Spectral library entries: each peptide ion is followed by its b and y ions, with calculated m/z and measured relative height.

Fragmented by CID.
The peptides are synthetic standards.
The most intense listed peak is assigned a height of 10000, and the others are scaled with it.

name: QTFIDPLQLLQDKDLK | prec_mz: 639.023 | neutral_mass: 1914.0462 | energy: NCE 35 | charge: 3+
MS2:
188.116:2 <y3++>,
230.114:125 <b2+>,
252.163:68 <y4++>,
260.197:843 <y2+>,
309.676:28 <y5++>,
373.706:62 <y6++>,
375.224:86 <y3+>,
377.182:115 <b3+>,
430.248:97 <y7++>,
486.790:124 <y8++>,
490.266:88 <b4+>,
503.319:317 <y4+>,
550.819:117 <y9++>,
605.293:118 <b5+>,
607.361:384 <y10++>,
618.346:396 <y5+>,
655.888:4761 <y11++>,
702.346:65 <b6+>,
713.401:10000 <y12++>,
746.404:217 <y6+>,
769.943:3066 <y13++>,
770.922:1078 <b13++>,
815.430:61 <b7+>,
828.436:509 <b14++>,
843.477:2959 <y14++>,
859.488:282 <y7+>,
884.978:175 <b15++>,
894.001:191 <y15++>,
943.488:36 <b8+>,
972.572:143 <y8+>,
1056.572:29 <b9+>,
1100.631:47 <y9+>,
1169.656:13 <b10+>,
1310.768:4 <y11+>,
1425.795:7 <y12+>,
1540.837:1 <b13+>

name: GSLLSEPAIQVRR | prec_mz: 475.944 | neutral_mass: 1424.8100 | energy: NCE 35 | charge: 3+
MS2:
145.061:72 <b2+>,
166.114:3 <y2++>,
175.119:45 <y1+>,
215.648:3 <y3++>,
258.145:1016 <b3+>,
279.677:36 <y4++>,
331.220:27 <y2+>,
336.219:34 <y5++>,
371.229:1892 <b4+>,
420.264:1422 <y7++>,
430.288:128 <y3+>,
458.261:648 <b5+>,
484.785:1794 <y8++>,
528.301:9355 <y9++>,
558.347:24 <y4+>,
584.844:10000 <y10++>,
587.304:238 <b6+>,
641.385:2128 <y11++>,
671.431:9 <y5+>,
684.356:11 <b7+>,
742.468:4 <y6+>,
755.393:3 <b8+>,
868.477:4 <b9+>,
968.564:2 <y8+>

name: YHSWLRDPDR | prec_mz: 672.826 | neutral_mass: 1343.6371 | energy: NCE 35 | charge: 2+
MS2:
290.146:121 <y2+>,
301.130:319 <b2+>,
344.166:259 <b5++>,
386.209:150 <y6++>,
387.199:6479 <y3+>,
388.162:1093 <b3+>,
422.217:39 <b6++>,
479.249:165 <y7++>,
502.226:200 <y4+>,
522.765:155 <y8++>,
528.257:247 <b8++>,
574.241:363 <b4+>,
585.770:359 <b9++>,
591.294:353 <y9++>,
658.327:1058 <y5+>,
687.325:183 <b5+>,
771.411:101 <y6+>,
843.426:296 <b6+>,
957.490:278 <y7+>,
958.453:10000 <b7+>,
1044.522:93 <y8+>,
1055.506:27 <b8+>,
1170.533:1495 <b9+>,
1181.581:109 <y9+>

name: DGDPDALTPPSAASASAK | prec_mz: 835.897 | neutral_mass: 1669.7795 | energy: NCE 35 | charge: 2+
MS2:
288.083:20 <b3+>,
305.182:36 <y3+>,
376.219:42 <y4+>,
385.135:23 <b4+>,
395.209:9 <y9++>,
443.735:57 <y10++>,
463.251:128 <y5+>,
494.259:28 <y11++>,
500.162:79 <b5+>,
534.288:206 <y6+>,
571.199:693 <b6+>,
586.320:24 <y13++>,
605.325:444 <y7+>,
684.284:3425 <b7+>,
692.357:1164 <y8+>,
692.359:1164 <y15++>,
749.873:330 <y16++>,
778.384:175 <y17++>,
785.331:7017 <b8+>,
789.410:175 <y9+>,
882.384:95 <b9+>,
886.463:10000 <y10+>,
979.437:17 <b10+>,
987.511:4146 <y11+>,
1066.469:83 <b11+>,
1100.595:1026 <y12+>,
1137.506:173 <b12+>,
1171.632:207 <y13+>,
1208.543:110 <b13+>,
1286.659:66 <y14+>,
1295.575:41 <b14+>,
1366.612:92 <b15+>,
1383.711:39 <y15+>,
1453.644:7 <b16+>,
1524.681:99 <b17+>

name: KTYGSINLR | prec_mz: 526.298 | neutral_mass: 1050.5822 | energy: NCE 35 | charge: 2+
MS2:
175.119:195 <y1+>,
230.150:667 <b2+>,
269.137:4 <b5++>,
288.203:129 <y2+>,
330.195:14 <y6++>,
382.701:8 <b7++>,
393.213:218 <b3+>,
402.246:466 <y3+>,
411.727:197 <y7++>,
439.243:26 <b8++>,
450.235:189 <b4+>,
462.251:172 <y8++>,
515.330:557 <y4+>,
537.267:69 <b5+>,
602.362:815 <y5+>,
650.351:148 <b6+>,
659.383:3193 <y6+>,
764.394:111 <b7+>,
822.447:8169 <y7+>,
877.478:244 <b8+>,
923.495:10000 <y8+>